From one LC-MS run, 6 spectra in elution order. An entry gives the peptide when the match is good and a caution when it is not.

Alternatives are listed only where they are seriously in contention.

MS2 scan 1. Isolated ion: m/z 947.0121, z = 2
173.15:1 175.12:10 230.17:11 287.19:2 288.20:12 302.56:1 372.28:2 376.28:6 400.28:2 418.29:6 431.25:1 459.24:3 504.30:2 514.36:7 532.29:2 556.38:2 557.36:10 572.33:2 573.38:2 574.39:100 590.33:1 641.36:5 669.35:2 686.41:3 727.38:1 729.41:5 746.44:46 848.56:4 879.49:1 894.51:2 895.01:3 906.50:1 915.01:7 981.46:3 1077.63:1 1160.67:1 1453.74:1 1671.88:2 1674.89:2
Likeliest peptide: (tmt)-GSGTHM(ox)NDK(tmt)DK(tmt) [probable]
Explained intensity: 18%
Cleavages seen: 7 of 10
Source protein: Basigin (Bsg, P18572)
Labelled peaks: {"tag ion": 230.17, "b(1)": 287.19, "y(1)": 376.28, "b(3)": 431.25, "a(4)": 504.30, "b(4)": 532.29, "a(5)": 641.36, "b(5)": 669.35, "y(3)": 848.56, "precursor-CH4SO^2": 915.01, "b(8)-CH4SO": 981.46, "y(5)": 1077.63, "y(6)-CH4SO": 1160.67, "b(10)-CH4SO": 1453.74}

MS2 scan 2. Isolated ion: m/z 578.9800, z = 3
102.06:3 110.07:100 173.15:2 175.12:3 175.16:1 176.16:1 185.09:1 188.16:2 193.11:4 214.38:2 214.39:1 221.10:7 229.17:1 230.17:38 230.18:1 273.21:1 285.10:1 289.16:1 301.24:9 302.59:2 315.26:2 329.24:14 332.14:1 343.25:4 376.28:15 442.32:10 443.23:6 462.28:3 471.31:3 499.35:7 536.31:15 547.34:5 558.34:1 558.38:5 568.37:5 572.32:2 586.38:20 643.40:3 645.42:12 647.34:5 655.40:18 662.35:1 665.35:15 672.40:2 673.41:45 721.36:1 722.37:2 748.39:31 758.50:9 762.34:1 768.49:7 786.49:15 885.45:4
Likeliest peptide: (tmt)-VLGSSIHM(ox)EC(cam)K(tmt) [probable]
Explained intensity: 86%
Cleavages seen: 10 of 10
Source protein: Titin (Ttn, A2ASS6)
Labelled peaks: {"imm(E)": 102.06, "imm(H)": 110.07, "tag ion": 230.17, "int. HM(ox)": 285.10, "a(1)": 301.24, "b(1)": 329.24, "y(1)": 376.28, "b(2)": 442.32, "b(7)^2": 462.28, "b(3)": 499.35, "y(2)": 536.31, "a(4)": 558.38, "b(4)-H2O": 568.37, "b(4)": 586.38, "a(5)": 645.42, "y(3)-H2O": 647.34, "b(5)-H2O": 655.40, "y(3)": 665.35, "b(5)": 673.41, "y(4)-CH4SO": 748.39, "a(6)": 758.50, "b(6)-H2O": 768.49, "b(6)": 786.49, "y(5)-CH4SO": 885.45}

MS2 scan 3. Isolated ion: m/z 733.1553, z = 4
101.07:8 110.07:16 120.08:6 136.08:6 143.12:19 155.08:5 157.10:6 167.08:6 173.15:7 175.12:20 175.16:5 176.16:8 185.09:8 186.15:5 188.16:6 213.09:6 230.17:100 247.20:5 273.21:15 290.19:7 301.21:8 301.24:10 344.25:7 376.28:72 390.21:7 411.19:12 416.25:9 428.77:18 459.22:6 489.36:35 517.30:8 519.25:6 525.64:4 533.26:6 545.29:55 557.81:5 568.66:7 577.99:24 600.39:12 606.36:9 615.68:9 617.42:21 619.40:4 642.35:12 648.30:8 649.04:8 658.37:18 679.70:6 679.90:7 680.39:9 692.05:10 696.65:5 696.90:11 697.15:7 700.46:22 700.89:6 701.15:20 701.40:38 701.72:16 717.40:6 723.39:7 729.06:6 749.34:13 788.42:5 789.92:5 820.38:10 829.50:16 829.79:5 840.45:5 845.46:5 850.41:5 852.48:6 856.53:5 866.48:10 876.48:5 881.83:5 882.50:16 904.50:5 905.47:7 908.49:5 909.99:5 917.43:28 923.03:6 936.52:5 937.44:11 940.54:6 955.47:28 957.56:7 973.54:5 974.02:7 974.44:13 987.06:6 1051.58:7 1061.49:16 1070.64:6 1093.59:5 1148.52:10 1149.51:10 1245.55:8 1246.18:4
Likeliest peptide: (tmt)-AMK(tmt)DEEK(tmt)M(ox)ELQEM(ox)QLK(tmt) [unlikely]; alternatively (tmt)-AM(ox)K(tmt)DEEK(tmt)M(ox)ELQEMQLK(tmt) [unlikely]; alternatively (tmt)-AM(ox)K(tmt)DEEK(tmt)MELQEM(ox)QLK(tmt) [unlikely]
Too few site-determining ions to place the modification firmly.
Source protein: Tropomyosin beta chain (Tpm2, P58774)
Labelled peaks (best match): {"imm(Q)": 101.07, "tag ion": 230.17, "a(1)": 273.21, "b(1)": 301.21, "y(1)": 376.28, "y(2)": 489.36, "y(3)-NH3": 600.39, "y(3)": 617.42, "b(11)^3": 679.70, "y(4)-CH4SO": 700.46, "y(5)-CH4SO": 829.50, "y(6)-CH4SO": 957.56, "y(7)-CH4SO": 1070.64}

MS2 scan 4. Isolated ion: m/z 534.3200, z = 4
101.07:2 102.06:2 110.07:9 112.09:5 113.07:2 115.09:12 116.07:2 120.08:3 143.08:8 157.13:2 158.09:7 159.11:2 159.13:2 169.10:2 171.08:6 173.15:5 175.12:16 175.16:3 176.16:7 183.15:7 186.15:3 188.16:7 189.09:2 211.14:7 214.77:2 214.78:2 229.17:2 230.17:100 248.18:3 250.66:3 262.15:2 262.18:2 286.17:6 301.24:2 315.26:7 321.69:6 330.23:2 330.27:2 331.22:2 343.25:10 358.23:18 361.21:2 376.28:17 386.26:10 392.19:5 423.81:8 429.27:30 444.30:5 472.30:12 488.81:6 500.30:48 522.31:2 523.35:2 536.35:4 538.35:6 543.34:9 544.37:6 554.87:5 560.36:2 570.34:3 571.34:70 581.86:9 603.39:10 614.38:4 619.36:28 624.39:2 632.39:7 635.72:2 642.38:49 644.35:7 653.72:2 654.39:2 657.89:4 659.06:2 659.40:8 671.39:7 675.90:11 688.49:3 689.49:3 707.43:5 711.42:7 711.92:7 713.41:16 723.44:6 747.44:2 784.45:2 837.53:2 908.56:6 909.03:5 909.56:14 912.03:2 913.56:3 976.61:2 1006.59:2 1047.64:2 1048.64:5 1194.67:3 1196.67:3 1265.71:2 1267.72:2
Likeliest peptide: (tmt)-QAAAAAASTSVK(tmt)PIFSR [probable]
Explained intensity: 63%
Cleavages seen: 15 of 16
Source protein: NADH dehydrogenase [ubiquinone] 1 alpha subcomplex subunit 6 (Ndufa6, Q9CQZ5)
Labelled peaks: {"imm(Q)": 101.07, "imm(R-NH3)": 112.09, "int. AA-CO": 115.09, "imm(F)": 120.08, "int. AA": 143.08, "y(1)-NH3": 158.09, "int. ST-H2O": 171.08, "y(1)": 175.12, "int. PI-CO": 183.15, "int. ST": 189.09, "int. PI": 211.14, "tag ion": 230.17, "y(2)": 262.15, "a(1)": 330.23, "b(1)": 358.23, "y(3)-NH3": 392.19, "b(2)": 429.27, "y(6)^2": 488.81, "b(3)": 500.30, "y(4)": 522.31, "y(7)^2": 538.35, "int. SVK(tmt)": 544.37, "b(4)": 571.34, "y(8)^2": 581.86, "a(5)": 614.38, "y(5)": 619.36, "y(9)^2": 632.39, "b(5)": 642.38, "y(10)^2": 675.90, "y(11)^2": 711.42, "y(11)^2 iso1": 711.92, "b(6)": 713.41, "b(7)": 784.45}

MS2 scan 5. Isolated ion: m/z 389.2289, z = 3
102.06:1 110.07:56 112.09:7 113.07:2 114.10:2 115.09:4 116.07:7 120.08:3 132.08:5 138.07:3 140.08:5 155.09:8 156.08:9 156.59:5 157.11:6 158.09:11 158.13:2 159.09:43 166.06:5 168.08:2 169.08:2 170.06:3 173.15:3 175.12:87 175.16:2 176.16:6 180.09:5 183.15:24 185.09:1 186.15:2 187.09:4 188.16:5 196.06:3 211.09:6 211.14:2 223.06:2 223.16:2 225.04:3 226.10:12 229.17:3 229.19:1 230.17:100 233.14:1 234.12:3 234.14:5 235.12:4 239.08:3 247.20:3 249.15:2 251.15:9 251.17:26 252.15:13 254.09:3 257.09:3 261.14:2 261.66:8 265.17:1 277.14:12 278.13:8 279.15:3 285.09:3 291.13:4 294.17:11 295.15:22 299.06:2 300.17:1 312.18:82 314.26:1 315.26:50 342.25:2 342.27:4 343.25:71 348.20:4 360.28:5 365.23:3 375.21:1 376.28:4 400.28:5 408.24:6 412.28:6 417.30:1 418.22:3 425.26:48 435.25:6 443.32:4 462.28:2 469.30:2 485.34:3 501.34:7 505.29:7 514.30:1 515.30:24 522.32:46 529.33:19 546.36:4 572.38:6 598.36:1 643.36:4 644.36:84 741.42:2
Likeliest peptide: (tmt)-IWDPIHR [confident]
Explained intensity: 72%
Cleavages seen: 6 of 6
Labelled peaks: {"imm(H)": 110.07, "imm(R-NH3)": 112.09, "y(2)^2": 156.59, "y(1)-H2O": 157.11, "y(1)-NH3": 158.09, "imm(W)": 159.09, "y(1)": 175.12, "int. PI-CO": 183.15, "int. PI": 211.14, "int. IH-CO": 223.16, "tag ion": 230.17, "int. IH": 251.15, "y(4)^2": 261.66, "y(2)-H2O": 294.17, "y(2)-NH3": 295.15, "y(2)": 312.18, "a(1)": 315.26, "b(1)": 343.25, "int. PIH": 348.20, "y(3)-NH3": 408.24, "y(3)": 425.26, "a(2)": 501.34, "y(4)-NH3": 505.29, "y(4)": 522.32, "b(2)": 529.33, "b(3)": 644.36, "b(4)": 741.42}

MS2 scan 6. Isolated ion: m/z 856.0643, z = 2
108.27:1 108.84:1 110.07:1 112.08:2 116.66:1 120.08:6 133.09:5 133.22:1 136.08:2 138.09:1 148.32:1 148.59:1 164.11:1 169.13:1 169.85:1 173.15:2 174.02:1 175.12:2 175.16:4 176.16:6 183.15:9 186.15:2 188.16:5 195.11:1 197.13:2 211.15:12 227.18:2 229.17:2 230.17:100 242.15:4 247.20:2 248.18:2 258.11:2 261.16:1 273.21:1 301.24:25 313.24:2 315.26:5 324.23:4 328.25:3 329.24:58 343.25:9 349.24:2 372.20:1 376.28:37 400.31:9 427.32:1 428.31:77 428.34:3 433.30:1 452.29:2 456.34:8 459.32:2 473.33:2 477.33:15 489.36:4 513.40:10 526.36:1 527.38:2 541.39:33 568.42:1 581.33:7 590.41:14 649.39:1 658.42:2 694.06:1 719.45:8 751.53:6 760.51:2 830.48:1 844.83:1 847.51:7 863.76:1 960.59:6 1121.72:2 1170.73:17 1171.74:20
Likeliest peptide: (tmt)-VVIPLLQELTK(tmt) [confident]
Explained intensity: 80%
Cleavages seen: 9 of 10
Source protein: WD repeat-containing protein 43 (Wdr43, Q6ZQL4)
Labelled peaks: {"int. IP-CO": 183.15, "int. IP": 211.15, "int. LL": 227.18, "tag ion": 230.17, "int. LQ": 242.15, "int. QE": 258.11, "a(1)": 301.24, "int. IPL": 324.23, "b(1)": 329.24, "y(1)": 376.28, "a(2)": 400.31, "b(2)": 428.31, "int. PLLQ": 452.29, "y(2)-H2O": 459.32, "y(2)": 477.33, "a(3)": 513.40, "b(3)": 541.39, "int. PLLQE": 581.33, "y(3)": 590.41, "y(4)": 719.45, "b(5)": 751.53, "y(5)-NH3": 830.48, "y(5)": 847.51, "y(6)": 960.59, "b(8)": 1121.72, "y(8)": 1170.73, "y(8) iso1": 1171.74}

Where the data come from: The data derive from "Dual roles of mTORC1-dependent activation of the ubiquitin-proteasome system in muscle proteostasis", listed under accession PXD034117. Sample origin: Mus musculus. Proteomics of mouse muscle with chronic mTORC1 stimulation through muscle-specific Tsc1 deletion, with or without PKB/Akt stimulation, compared with controls. The study tests how mTORC1 drives ubiquitin-proteasome system stimulation and muscle atrophy. Protease for the digest: trypsin. Measurements were performed with Q Exactive HF as the instrument.